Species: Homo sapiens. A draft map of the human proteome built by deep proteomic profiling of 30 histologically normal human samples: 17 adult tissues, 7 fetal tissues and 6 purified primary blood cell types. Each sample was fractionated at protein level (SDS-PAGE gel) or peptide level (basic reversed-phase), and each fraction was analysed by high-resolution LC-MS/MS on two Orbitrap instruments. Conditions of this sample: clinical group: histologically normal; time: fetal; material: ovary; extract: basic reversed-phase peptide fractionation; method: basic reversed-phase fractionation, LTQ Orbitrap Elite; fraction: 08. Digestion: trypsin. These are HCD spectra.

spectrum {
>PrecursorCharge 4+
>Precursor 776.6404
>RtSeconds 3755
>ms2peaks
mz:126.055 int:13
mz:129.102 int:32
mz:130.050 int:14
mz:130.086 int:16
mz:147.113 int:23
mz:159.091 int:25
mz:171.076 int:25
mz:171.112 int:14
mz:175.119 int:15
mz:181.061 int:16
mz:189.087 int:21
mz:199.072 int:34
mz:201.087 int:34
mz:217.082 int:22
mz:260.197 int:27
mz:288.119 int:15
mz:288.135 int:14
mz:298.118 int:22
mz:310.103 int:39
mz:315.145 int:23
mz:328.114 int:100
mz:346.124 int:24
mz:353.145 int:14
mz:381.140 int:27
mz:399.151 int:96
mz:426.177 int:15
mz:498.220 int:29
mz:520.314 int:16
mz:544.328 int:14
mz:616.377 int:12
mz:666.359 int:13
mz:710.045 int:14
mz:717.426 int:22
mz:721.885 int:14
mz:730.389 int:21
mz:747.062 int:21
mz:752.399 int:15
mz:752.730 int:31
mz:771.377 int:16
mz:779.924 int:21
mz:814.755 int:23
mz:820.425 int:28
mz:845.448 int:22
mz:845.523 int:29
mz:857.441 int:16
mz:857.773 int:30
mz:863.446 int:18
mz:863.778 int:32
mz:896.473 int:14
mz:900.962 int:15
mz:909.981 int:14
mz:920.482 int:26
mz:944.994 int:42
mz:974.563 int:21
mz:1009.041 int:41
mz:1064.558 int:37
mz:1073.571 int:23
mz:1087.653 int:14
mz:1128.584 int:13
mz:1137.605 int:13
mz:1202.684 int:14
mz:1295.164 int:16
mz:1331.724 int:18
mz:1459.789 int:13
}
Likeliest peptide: ESEAVEWQQKAQMVQEDLEKTRAELK (almost certain)
Modifications: none
Mass error: +1.1 ppm
Matched intensity: 68%
Backbone bonds with an ion: 19 of 25
Protein: Moesin (MSN, P26038)
Protein positions: 439-464
Protein's organism: Homo sapiens
Neutral mass: 3102.532 Da
What each peak is: 147.113 y(1) | 260.197 y(2) | 616.377 y(5) | 717.426 y(6) | 845.523 y(7) | 974.563 y(8) | 1087.653 y(9) | 544.328 y(9)++ | 1202.684 y(10) | 1331.724 y(11) | 666.359 y(11)++ | 1459.789 y(12) | 730.389 y(12)++ | 779.924 y(13)++ | 845.448 y(14)++ | 944.994 y(16)++ | 1009.041 y(17)++ | 820.425 y(20)+++ | 863.446 y(21)+++ | 896.473 y(22)+++ | 217.082 b(2) | 346.124 b(3) | 129.102 y(1)-H2O | 130.086 y(1)-NH3 | 721.885 y(12)-NH3++ | 900.962 y(15)-NH3++ | 1064.558 y(18)-NH3++ | 1128.584 y(19)-NH3++ | 199.072 b(2)-H2O | 328.114 b(3)-H2O | 399.151 b(4)-H2O | 498.220 b(5)-H2O | 189.087 a(2) | 171.112 int AV | 201.087 int EA | 288.119 int SEA | 315.145 int WQ | 159.091 immonium W | 863.778 y(21)+++ M+1